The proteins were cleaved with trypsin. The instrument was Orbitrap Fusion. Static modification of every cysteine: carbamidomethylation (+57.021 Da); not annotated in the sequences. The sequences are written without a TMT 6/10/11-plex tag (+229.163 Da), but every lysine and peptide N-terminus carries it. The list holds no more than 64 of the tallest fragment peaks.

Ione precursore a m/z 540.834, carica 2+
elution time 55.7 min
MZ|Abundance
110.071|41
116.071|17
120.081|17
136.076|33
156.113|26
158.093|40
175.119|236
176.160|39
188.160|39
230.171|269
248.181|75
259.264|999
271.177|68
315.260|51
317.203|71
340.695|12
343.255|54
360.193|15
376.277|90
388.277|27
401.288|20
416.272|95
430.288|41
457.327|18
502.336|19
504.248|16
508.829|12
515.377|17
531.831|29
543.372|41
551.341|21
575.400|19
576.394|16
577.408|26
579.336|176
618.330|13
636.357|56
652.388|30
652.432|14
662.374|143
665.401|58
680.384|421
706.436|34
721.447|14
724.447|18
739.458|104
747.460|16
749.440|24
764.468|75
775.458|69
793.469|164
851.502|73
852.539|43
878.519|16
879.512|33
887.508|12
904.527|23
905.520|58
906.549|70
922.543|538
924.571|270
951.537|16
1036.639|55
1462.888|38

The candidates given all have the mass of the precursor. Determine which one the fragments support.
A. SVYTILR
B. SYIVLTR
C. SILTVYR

Result: A, SVYTILR.

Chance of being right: 0.99
Assigned peaks: 136.076 (imm Y), 158.093 (y1-NH3), 175.119 (y1), 230.171 (intact tag), 271.177 (y2-NH3), 317.203 (b1), 388.277 (a2), 401.288 (y3), 416.272 (b2), 502.336 (y4), 531.831 (p-H2O 2+), 551.341 (a3), 579.336 (b3), 652.388 (a4), 662.374 (b4-H2O), 665.401 (y5), 680.384 (b4), 764.468 (y6), 775.458 (b5-H2O), 793.469 (b5), 906.549 (b6)